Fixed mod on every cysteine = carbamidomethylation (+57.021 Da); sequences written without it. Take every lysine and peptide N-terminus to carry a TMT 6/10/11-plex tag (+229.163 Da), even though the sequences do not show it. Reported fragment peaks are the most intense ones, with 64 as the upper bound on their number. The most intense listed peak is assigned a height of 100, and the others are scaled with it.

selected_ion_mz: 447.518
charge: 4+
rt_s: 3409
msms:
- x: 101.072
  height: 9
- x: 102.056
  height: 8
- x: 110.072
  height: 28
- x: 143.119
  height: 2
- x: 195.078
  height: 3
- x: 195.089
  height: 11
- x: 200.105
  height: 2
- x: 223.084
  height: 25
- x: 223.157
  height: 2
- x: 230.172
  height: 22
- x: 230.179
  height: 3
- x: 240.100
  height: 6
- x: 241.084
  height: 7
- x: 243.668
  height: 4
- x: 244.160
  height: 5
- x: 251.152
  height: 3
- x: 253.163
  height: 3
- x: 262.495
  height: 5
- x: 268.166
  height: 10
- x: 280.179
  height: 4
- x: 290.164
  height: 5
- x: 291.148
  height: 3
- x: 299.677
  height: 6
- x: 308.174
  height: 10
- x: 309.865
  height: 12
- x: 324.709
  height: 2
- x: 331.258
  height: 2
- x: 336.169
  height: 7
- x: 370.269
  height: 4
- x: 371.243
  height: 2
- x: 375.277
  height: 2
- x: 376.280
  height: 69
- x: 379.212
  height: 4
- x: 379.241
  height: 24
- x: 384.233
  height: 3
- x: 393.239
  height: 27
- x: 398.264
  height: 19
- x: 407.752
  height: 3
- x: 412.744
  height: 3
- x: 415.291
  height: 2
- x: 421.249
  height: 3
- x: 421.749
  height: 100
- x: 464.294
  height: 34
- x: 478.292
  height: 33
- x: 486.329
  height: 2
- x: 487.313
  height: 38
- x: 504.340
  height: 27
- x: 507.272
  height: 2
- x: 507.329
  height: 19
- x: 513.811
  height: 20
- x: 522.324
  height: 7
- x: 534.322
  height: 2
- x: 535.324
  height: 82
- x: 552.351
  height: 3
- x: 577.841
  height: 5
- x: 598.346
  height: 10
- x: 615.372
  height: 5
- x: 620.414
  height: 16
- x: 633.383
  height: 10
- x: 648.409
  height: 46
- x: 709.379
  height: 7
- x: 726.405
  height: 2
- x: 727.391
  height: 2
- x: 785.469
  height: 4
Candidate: PAHIHGLAQEQK (0.99)
Mods: only the fixed ones
Formula: C74[13C]8H133N21[15N]2O21
Calculated mass: 1786.0255 Da
Matched intensity: 77%
Bonds covered: 10 of 11
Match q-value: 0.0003
Protein match: Tryptophan synthase alpha chain (trpA, B8FVH7)
Location: 169-180
Precursor neutral mass: 1786.043 Da
Residues whose order the peaks leave open: P1-A2
Fragment annotation: 101.072 imm. Q, 102.056 imm. E, 110.072 imm. H, 195.089 int(HG), 200.105 int(AQ), 223.157 int(HI-CO), 230.172 tag ion, 244.160 y2-NH3^2+, 251.152 int(HI), 262.495 b5^3+, 268.166 b3^2+, 308.174 int(IHG), 324.709 b4^2+, 370.269 a2, 376.280 y1, 379.212 int(HGLA), 384.233 b5-H2O^2+, 393.239 b5^2+, 398.264 b2, 412.744 b6-H2O^2+, 421.749 b6^2+, 478.292 b7^2+, 486.329 y2-H2O, 487.313 y2-NH3, 504.340 y2, 507.329 a3, 513.811 b8^2+, 535.324 b3, 577.841 b9^2+, 615.372 y3-H2O, 620.414 a4, 633.383 y3, 648.409 b4, 785.469 b5

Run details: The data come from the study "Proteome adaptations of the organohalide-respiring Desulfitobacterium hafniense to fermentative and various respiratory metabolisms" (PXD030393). Sample source (organism): Desulfitobacterium hafniense DCB-2. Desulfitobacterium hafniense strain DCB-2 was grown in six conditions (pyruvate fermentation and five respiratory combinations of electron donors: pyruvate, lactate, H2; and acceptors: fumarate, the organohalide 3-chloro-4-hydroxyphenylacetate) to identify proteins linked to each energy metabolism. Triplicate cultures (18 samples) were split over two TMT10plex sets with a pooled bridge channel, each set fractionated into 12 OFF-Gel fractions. Experimental condition: strain: DCB-2; material: cells; extract: OFF-Gel peptide fraction; fraction: 09. Cleaved with trypsin. Acquisition: HCD on Orbitrap Fusion Lumos.